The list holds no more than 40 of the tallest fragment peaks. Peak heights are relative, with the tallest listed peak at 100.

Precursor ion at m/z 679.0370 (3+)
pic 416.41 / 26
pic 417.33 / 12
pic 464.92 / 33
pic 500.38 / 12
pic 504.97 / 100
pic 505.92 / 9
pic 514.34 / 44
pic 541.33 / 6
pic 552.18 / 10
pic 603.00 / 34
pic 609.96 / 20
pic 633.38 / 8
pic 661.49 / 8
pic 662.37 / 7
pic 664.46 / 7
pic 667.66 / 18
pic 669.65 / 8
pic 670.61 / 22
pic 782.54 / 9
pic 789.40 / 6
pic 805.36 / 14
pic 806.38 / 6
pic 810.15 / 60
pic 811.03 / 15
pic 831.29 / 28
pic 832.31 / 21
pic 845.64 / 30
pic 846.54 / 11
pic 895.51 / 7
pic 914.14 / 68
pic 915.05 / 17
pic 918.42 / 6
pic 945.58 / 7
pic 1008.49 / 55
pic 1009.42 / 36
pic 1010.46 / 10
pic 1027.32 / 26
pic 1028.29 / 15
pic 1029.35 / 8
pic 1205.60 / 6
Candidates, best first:
1. HAHAPC[Methylthio]PAPVPEIKPVVVK (prob. 99%)
Molecular formula: C93H151N25O22S2
Monoisotopic mass: 2034.0907 Da
Precursor mass error: -0.7 ppm
Explained intensity: 73%
Bonds covered: 11 of 18
Protein match: Cuticular protein (BEMITA_LOCUS7113, A0A9P0AD16)
Precursor neutral mass: 2034.089 Da
Order not shown by the fragments: P5-A8, P11-E12, P15-V17, V18-K19
Annotation: {"541.33": "y5", "669.65": "y6", "782.54": "y7", "1008.49": "y9", "504.97": "y9 2+", "603.00": "y11 2+", "810.15": "y15 2+", "845.64": "y16 2+", "914.14": "y17 2+", "609.96": "y17 3+", "633.38": "y18 3+", "831.29": "b8", "416.41": "b8 2+", "464.92": "b9 2+", "1027.32": "b10", "895.51": "b17 2+", "514.34": "b10 2+ or b5", "1009.42": "y9 isotope", "1028.29": "b10 isotope"}

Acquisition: The origin of the sample is Bemisia tabaci. Sample conditions: material: whole adult insects; medium: cotton seedlings. Digestion was done with trypsin. The instrument was LTQ Orbitrap Velos. The fragment scans are low resolution (about ±0.5 m/z).